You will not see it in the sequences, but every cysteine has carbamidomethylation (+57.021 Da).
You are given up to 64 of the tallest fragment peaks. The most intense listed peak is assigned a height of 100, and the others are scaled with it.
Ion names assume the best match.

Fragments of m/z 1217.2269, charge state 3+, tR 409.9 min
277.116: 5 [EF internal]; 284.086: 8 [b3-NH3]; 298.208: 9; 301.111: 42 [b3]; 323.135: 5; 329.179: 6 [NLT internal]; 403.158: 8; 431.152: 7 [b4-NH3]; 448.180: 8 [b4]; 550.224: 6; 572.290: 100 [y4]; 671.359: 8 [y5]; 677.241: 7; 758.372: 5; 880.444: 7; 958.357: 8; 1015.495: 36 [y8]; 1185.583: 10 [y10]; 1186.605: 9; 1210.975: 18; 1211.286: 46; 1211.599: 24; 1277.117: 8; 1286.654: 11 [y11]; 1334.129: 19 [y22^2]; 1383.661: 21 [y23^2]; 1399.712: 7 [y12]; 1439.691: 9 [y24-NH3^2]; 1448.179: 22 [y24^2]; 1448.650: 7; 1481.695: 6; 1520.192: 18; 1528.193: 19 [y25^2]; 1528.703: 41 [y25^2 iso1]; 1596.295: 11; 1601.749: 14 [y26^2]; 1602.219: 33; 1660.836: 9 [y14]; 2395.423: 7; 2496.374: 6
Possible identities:
  GNEFFCEVDEDYIQDKFNLTGLSEQVPHYR [0.90]
Mods: only the fixed ones
Molecular formula: C162H233N41O54S
Theoretical neutral mass: 3648.6467 Da
Error: +3.3 ppm
Explained intensity: 62%
From protein: Casein kinase II subunit beta (TRIADDRAFT_6279, B3RP36)

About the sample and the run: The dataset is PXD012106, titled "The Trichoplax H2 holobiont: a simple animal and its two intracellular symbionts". Sample organism: Trichoplax sp. H2. Conditions of this sample: material: whole animals. For digestion, trypsin was used. Note that the data were acquired on Q Exactive with HCD fragmentation.